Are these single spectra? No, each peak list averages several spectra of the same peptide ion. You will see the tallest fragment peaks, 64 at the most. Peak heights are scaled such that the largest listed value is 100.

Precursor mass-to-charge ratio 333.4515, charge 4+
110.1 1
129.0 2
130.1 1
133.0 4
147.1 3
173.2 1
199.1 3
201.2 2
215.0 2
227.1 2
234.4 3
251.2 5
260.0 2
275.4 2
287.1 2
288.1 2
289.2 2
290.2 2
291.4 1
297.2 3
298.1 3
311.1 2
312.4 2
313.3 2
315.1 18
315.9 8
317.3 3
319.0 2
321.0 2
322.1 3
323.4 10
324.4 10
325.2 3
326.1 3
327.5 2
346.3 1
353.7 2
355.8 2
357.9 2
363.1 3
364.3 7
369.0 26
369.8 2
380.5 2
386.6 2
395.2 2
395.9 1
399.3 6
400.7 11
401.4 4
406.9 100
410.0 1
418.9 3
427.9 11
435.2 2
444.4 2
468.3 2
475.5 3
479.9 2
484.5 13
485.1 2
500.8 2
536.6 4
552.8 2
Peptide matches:
1) LIHLGSIEHAIK (0.99)
Formula: C61H103N17O16
Calculated monoisotopic mass: 1329.7769 Da
Matched intensity: 52%
Bond coverage: 6 of 11
Protein match: Coiled-coil quantitatively-enriched protein 1 (ccq1, Q10432)
Residues: 333-344
Species: Schizosaccharomyces pombe
Identified fragments: 406.9 -> y11^3; 369.0 -> y10^3; 484.5 -> y9^2; 427.9 -> y8^2; 323.4 -> y9^3; 364.3 -> b3; 399.3 -> y7^2; 147.1 -> y1; 227.1 -> b2

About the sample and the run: Organism: Schizosaccharomyces pombe. For these spectra the fragmentation method was CID. Fragment m/z values are accurate only to about 0.5.